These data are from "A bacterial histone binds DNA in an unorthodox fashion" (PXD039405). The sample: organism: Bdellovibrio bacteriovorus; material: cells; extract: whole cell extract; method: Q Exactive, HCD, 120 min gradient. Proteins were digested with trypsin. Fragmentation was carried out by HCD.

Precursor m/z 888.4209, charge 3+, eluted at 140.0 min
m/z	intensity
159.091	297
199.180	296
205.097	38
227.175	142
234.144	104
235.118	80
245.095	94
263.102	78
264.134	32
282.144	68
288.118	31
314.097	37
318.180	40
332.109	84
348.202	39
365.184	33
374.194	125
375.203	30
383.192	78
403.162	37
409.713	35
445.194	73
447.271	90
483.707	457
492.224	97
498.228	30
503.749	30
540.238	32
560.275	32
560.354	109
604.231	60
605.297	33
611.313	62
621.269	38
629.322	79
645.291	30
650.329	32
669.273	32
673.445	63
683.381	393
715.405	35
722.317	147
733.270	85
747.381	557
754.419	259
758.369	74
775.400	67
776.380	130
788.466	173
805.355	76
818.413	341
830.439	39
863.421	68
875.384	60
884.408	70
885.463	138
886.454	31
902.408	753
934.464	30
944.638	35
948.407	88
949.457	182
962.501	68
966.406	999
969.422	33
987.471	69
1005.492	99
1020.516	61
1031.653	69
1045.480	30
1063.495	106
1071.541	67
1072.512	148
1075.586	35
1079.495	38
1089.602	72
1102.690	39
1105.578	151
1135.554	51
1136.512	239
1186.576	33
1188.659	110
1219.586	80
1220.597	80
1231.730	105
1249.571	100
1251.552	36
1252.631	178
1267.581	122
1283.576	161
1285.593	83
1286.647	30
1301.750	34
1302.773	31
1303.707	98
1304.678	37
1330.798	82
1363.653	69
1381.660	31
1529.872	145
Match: FDPTTTISAEFGIFGIPM[Oxidation]TEEESK (firm)
Precursor mass error: +1.8 ppm | Share of listed intensity explained: 42% | Cleavages seen: 14 of 23 | Precursor neutral mass: 2662.241 Da | Residues whose order the peaks leave open: F1-D2, P3-I7, F11-G12, P17-M18, S23-K24
Marked peaks: 234.144 is y2; 492.224 is y4; 621.269 is y5; 722.317 is y6; 966.406 is y8; 483.707 is y8^2; 1079.495 is y9; 1136.512 is y10; 1283.576 is y11; 263.102 is b2; 776.380 is b7; 863.421 is b8; 934.464 is b9; 1063.495 is b10; 1267.581 is b12; 805.355 is y7-CH4SO; 902.408 is y8-CH4SO; 948.407 is y8-H2O; 1072.512 is y10-CH4SO; 1219.586 is y11-CH4SO; 245.095 is b2-H2O; 645.291 is b6-H2O; 758.369 is b7-H2O; 1045.480 is b10-H2O; 1249.571 is b12-H2O; 288.118 is int(SAE); 318.180 is int(FGI); 375.203 is int(GIFG); 604.231 is int(PM[Oxidation]TEE); 733.270 is int(PM[Oxidation]TEEE); 1220.597 is y11-CH4SO 13C
Probably co-isolated: LIESWIPHIVILDWMAPSM[Oxidation]AGLR (3+, m/z 888.80): 227.175 is b2; 650.329 is y6; 747.381 is y7; 818.413 is y8; 949.457 is y9; 1089.602 is b9; 1301.750 is b11; 1363.653 is y12; 1529.872 is b13